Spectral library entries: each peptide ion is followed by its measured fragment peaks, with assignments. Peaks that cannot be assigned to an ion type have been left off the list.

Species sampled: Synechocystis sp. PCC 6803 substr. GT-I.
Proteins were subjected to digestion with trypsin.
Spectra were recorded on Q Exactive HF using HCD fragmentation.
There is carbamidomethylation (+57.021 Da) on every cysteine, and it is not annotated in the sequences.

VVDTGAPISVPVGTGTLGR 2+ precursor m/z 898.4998
171.149/7.2 a2
175.119/3.3 y1
183.149/5.4 int(PI-CO)
199.145/5.3 b2
211.144/4.2 int(PI)
217.082/3.8 int(DT)
230.114/5.7 int(TGA)
256.093/3.4 int(DTG-H2O)
274.103/3.8 int(DTG)
298.176/4.0 int(PIS)
314.171/5.3 b3
329.182/5.7 int(GTLG)
345.141/14.5 int(DTGA)
397.244/3.4 int(PISV)
415.219/2.9 b4
472.240/4.7 b5
503.293/2.8 y5
515.282/5.0 a6
525.266/6.7 b6-H2O
543.278/13.6 b6
627.366/6.4 y13^2
661.362/6.3 y7
840.450/3.4 b9
857.484/77.4 y9
956.552/8.8 y10
1043.585/25.2 y11
1156.670/5.4 y12
1253.722/100.0 y13
1324.758/5.4 y14
1381.781/9.1 y15
1597.855/3.4 y17
Match confidence: very high, 99%